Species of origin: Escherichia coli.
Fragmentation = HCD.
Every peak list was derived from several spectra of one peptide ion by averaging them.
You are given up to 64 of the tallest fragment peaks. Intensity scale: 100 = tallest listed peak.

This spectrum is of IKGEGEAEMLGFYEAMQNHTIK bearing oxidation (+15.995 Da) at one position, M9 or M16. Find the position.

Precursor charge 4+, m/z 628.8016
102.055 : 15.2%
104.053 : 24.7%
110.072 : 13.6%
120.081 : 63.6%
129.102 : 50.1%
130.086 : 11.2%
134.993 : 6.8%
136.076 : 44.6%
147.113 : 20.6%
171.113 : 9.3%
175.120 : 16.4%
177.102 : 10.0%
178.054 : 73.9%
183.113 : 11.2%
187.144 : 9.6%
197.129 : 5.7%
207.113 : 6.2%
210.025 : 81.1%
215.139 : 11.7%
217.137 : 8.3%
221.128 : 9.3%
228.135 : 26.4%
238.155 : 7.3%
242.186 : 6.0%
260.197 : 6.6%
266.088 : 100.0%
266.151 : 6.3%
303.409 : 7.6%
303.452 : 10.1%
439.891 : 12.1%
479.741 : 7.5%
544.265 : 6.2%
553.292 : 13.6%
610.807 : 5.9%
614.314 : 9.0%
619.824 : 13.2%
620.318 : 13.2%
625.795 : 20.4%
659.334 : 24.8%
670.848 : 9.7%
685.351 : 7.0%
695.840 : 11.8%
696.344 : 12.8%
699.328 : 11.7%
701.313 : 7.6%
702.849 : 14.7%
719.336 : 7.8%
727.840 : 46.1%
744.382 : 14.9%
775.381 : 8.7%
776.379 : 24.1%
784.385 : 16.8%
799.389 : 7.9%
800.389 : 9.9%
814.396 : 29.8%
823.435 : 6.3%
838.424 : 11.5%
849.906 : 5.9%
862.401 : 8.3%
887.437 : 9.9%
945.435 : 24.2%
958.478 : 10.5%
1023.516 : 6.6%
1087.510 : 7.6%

A modification at M16 accounts for y10++ at 625.795, y12++ at 727.840 and b9 at 945.435, whereas one at M9 does not. The modification is placed on M16, which gives IKGEGEAEMLGFYEAM(ox)QNHTIK.

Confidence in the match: 0.99
Peak labels:
102.055: imm(E)
104.053: imm(M)
110.072: imm(H)
120.081: imm(F)
129.102: y1-H2O
130.086: y1-NH3
136.076: imm(Y)
147.113: y1
242.186: b2
260.197: y2
479.741: y8++
544.265: y9++
614.314: b6
625.795: y10++
685.351: b7
695.840: y12-CH4SO++
696.344: y12-CH4SO++ M+1
699.328: y11++
719.336: y12-NH3++
727.840: y12++
775.381: y13-H2O++
784.385: y13++
814.396: b8
823.435: y7-CH4SO
849.906: y14++
887.437: y7
945.435: b9
958.478: y8
1023.516: y9-CH4SO
1087.510: y9